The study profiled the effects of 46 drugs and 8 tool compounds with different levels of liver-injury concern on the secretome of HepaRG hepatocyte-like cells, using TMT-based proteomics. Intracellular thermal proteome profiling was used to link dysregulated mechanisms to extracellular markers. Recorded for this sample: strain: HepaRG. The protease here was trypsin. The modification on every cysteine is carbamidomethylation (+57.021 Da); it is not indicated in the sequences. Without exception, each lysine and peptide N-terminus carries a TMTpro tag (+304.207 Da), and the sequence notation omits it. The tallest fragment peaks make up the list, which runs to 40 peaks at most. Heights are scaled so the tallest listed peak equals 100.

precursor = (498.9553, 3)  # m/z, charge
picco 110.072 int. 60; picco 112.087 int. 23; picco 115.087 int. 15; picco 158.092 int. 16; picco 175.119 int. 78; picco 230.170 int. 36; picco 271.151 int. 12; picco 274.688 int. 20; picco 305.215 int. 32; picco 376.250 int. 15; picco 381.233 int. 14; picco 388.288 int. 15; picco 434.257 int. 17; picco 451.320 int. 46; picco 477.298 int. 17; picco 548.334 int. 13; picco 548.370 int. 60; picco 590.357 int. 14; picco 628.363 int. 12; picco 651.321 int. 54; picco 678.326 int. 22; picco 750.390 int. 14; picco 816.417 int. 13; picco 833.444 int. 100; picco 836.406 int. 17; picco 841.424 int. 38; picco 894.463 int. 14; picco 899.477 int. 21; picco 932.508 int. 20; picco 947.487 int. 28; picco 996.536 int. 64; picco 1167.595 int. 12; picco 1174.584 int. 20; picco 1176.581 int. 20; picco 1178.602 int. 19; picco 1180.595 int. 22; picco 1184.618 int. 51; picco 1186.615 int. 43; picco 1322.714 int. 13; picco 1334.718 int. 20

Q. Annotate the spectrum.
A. y(1) +K 451.320 | y(2) +P 548.370 | y(2)++ 274.688 | b(1) +E 434.257 | b(2) +R 590.357 | b(4) +QD 833.444 | b(5) +N 947.487 | b(4)-NH3 816.417 | imm. R-NH3 112.087 | intact tag 305.215

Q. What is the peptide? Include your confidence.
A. ERQDNPK - 98%

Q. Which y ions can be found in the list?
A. y1 and y2.

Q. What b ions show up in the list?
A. b1, b2, b4 and b5.